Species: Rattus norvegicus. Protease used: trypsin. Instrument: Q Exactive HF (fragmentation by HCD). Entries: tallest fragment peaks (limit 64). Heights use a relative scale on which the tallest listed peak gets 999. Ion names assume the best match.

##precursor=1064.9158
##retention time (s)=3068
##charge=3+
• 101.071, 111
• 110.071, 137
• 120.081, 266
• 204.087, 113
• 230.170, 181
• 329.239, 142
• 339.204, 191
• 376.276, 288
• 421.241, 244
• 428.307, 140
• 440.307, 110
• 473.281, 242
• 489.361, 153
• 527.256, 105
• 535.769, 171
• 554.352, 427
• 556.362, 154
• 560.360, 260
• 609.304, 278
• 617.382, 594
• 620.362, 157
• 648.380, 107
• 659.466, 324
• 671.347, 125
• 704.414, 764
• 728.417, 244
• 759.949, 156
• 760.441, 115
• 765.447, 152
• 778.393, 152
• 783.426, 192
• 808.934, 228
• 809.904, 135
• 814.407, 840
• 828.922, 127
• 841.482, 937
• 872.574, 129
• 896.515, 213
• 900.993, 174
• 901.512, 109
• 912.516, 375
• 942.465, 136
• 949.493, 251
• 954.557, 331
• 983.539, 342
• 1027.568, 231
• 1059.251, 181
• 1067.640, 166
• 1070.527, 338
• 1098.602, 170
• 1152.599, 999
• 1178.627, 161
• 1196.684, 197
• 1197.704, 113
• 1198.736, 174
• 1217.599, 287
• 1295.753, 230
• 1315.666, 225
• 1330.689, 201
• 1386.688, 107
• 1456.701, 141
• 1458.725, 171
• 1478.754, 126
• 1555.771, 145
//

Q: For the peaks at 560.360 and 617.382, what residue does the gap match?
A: gap=57.022; residue=glycine (G); residue mass=57.021

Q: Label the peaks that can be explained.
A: 376.276 (y1 +K(+229.16)), 560.360 (y3 +PS), 617.382 (y4 +G), 704.414 (y5 +S), 421.241 (y6++ +H), 954.557 (y7 +L), 1067.640 (y8 +I), 1196.684 (y9 +E), 1295.753 (y10 +V), 648.380 (y10++), 329.239 (b1 +(+229.16)-V), 428.307 (b2 +V), 556.362 (b3 +Q), 728.417 (b5 +GD), 1027.568 (b8 +IGE), 1098.602 (b9 +A), 1456.701 (b12 +NED), 1555.771 (b13 +V), 759.949 (y12-H2O++), 760.441 (y12-NH3++), 101.071 (immonium Q), 110.071 (immonium H), 230.170 (tag ion)

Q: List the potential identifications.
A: (+229.16)-VVQGDIGEANEDVTQIVEILHSGPSK(+229.16) - 0.99

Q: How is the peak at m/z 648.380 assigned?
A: m/z 648.380 is identified as y10++, representing the last 10 residues (VEILHSGPSK), charge 2+.